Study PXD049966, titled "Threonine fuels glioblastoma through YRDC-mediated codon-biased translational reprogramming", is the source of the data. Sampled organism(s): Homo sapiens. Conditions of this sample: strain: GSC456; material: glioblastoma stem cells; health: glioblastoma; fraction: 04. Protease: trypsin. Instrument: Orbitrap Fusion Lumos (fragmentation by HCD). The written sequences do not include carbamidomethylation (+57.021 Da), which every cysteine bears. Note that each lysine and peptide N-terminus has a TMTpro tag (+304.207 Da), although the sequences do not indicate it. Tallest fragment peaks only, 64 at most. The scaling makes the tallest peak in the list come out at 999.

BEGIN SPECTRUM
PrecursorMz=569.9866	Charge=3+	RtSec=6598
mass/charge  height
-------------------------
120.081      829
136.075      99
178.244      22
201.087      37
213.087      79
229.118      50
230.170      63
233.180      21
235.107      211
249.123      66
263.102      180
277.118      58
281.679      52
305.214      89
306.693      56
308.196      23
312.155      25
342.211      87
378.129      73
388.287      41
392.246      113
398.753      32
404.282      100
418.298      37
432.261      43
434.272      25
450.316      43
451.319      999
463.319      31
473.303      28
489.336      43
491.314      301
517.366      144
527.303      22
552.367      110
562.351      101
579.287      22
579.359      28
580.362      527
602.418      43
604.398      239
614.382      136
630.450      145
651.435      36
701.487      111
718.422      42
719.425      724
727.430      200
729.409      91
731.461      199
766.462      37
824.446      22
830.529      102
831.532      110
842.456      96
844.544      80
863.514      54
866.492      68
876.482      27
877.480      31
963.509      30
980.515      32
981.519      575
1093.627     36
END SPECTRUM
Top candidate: SVLDFDFEK (confident, 99%)
Monoisotopic mass: 1706.9376 Da | Intensity explained: 69% | Bonds covered: 8 of 8 | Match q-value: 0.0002 | From protein: Ubiquitin carboxyl-terminal hydrolase 39 (USP39, Q53GS9) | Position in protein: 114-122 | Species: Homo sapiens | Residues the ladder does not order: none
Assigned peaks:
ion	m/z
y1	451.319
y2	580.362
y3	727.430
y4	842.456
b1	392.246
b2	491.314
b3	604.398
b4	719.425
b5	866.492
b6	981.519
y2-H2O	562.351
y2-H2O++	281.679
y4-H2O	824.446
b2-H2O	473.303
b6-H2O	963.509
a2	463.319
internal-LD	229.118
internal-DF-CO	235.107
internal-FE-CO	249.123
internal-DF	263.102
internal-FE	277.118
internal-DFD	378.129
immonium F	120.081
intact tag	305.214
Looks chimeric with: LALELPDVTK/3 at m/z 569.69, with b2 489.336, y2 552.367, b3 602.418, y3 651.435, b4 731.461, y4 766.462, b5 844.544, y5 863.514